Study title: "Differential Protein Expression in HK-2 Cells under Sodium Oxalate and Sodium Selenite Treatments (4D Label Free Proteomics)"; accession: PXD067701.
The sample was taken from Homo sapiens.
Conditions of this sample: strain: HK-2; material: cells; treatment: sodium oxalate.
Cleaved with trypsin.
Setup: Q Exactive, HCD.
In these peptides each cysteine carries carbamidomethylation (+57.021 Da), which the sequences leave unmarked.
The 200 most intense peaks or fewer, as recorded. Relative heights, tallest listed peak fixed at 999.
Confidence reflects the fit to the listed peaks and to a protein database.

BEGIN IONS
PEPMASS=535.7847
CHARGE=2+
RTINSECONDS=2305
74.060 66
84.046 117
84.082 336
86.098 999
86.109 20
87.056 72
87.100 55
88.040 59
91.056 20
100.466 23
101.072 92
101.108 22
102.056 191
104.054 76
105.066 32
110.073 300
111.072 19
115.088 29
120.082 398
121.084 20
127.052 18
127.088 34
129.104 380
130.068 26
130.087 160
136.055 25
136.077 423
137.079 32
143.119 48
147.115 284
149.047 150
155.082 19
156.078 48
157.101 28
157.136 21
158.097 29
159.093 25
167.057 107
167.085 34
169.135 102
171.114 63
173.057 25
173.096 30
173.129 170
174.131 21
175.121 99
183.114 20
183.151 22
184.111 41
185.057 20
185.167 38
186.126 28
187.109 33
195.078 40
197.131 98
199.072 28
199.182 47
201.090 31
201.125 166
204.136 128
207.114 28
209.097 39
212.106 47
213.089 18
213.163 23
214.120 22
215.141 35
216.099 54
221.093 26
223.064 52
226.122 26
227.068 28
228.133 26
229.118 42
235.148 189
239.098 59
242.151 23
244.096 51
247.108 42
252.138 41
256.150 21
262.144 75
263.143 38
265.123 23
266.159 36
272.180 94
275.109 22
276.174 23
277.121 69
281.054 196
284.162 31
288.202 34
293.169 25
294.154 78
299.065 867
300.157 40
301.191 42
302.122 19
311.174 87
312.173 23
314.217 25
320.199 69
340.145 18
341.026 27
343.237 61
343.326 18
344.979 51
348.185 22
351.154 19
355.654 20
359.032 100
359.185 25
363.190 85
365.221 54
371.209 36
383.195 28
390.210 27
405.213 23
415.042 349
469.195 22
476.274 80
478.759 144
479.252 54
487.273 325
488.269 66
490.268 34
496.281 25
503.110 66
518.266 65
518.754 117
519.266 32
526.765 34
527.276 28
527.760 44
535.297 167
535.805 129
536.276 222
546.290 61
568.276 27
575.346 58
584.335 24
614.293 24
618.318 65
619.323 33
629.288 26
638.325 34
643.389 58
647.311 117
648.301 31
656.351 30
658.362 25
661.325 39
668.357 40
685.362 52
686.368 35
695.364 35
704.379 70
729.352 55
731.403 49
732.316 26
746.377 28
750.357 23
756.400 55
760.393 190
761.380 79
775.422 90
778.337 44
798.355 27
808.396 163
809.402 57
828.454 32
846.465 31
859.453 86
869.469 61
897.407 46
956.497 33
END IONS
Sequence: NPVLCPWGK (very strong, 99%)
PTMs: only the fixed ones
Elemental formula: C49H75N13O12S
Precursor error: +15.8 ppm
Explained intensity: 27%
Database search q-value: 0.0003
Taxon: Homo sapiens
Measured neutral mass: 1069.555 Da
Termini: one end was not made by the enzyme
Annotated peaks:
- 84.082: imm K-NH3
- 86.098: imm L/I
- 87.056: a1
- 87.100: imm L/I isotope
- 101.108: imm K
- 129.104: y1-H2O
- 130.087: y1-NH3
- 147.115: y1
- 159.093: imm W
- 184.111: a2
- 186.126: y2-H2O
- 187.109: y2-NH3
- 195.078: b2-NH3
- 204.136: y2
- 212.106: b2
- 293.169: b3-H2O
- 311.174: b3
- 390.210: y3
- 478.759: y8++
- 487.273: y4
- 527.276: prec-NH3++
- 647.311: y5
- 760.393: y6
- 859.453: y7
- 956.497: y8